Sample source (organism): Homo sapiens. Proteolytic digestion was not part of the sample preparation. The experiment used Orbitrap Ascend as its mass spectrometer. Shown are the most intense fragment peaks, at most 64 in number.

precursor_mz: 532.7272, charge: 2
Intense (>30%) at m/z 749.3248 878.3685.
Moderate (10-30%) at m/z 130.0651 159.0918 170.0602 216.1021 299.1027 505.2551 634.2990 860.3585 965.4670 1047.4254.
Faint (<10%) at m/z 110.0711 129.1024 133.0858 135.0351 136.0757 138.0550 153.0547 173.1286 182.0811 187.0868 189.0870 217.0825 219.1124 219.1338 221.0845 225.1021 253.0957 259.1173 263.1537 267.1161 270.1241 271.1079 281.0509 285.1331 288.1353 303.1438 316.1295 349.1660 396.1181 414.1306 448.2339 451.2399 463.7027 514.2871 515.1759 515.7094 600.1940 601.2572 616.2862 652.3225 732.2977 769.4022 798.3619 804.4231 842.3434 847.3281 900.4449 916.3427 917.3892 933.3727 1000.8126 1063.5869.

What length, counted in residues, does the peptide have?
Residue count: 9.

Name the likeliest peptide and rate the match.
WEDEGVRAC (confident, 99%)

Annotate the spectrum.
{"Imm-W": 159.0918, "a2": 288.1353, "b2": 316.1295, "y3": 349.1660, "y4": 448.2339, "b8-NH3++": 463.7027, "y5": 505.2551, "y6-H2O": 616.2862, "y6": 634.2990, "y7-NH3": 732.2977, "y7": 749.3248, "y8-H2O": 860.3585, "y8": 878.3685}

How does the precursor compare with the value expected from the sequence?
The mass error is +0.5 ppm, as the calculated m/z is 532.7269.

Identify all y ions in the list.
y3, y4, y5, y6, y7 and y8.

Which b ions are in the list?
b2.

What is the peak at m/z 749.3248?
m/z 749.3248 is identified as y7, representing the last 7 residues (DEGVRAC), charge 1+.